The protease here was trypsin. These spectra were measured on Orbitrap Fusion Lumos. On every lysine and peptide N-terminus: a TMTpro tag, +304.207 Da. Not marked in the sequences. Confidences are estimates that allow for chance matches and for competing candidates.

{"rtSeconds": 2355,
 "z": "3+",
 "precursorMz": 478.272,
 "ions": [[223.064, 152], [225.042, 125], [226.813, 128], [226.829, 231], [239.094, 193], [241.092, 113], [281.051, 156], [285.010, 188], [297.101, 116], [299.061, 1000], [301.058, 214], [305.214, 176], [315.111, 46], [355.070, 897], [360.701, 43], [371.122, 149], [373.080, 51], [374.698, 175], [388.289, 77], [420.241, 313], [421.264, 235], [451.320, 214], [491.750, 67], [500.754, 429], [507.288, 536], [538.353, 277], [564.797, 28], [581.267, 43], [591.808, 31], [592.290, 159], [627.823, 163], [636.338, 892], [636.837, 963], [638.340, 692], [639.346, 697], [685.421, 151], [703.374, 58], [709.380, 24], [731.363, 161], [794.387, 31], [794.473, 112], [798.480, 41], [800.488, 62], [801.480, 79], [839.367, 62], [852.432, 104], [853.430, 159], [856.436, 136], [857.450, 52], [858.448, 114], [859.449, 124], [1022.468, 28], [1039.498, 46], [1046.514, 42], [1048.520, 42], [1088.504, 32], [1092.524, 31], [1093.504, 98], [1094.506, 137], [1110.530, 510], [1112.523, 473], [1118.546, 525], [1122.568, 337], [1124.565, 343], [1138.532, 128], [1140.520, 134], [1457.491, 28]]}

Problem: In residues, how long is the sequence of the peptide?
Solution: The peptide is 7 residues long.

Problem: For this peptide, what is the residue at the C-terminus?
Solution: That is lysine (K).

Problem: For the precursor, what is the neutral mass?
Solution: 1431.794 Da, obtained as 3 × (m/z − 1.00728).

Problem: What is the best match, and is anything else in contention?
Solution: DGDRFSK
ID confidence: high

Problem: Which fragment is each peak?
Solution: 507.288 [y6^2]; 420.241 [b1]; 538.353 [y2]; 421.264 [y4^2]; 451.320 [y1]; 305.214 [intact tag]; 374.698 [b4^2]; 731.363 [b4-NH3]; 592.290 [b3]; 685.421 [y3]; 491.750 [b6^2]

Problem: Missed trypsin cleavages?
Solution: 1 altogether: after R4.

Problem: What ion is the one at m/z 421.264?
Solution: The identity of the m/z 421.264 peak is y4^2: the last 4 residues (RFSK), charge 2+.

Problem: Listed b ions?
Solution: b1, b3, b4 and b6.

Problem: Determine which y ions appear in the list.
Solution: y1, y2, y3, y4 and y6.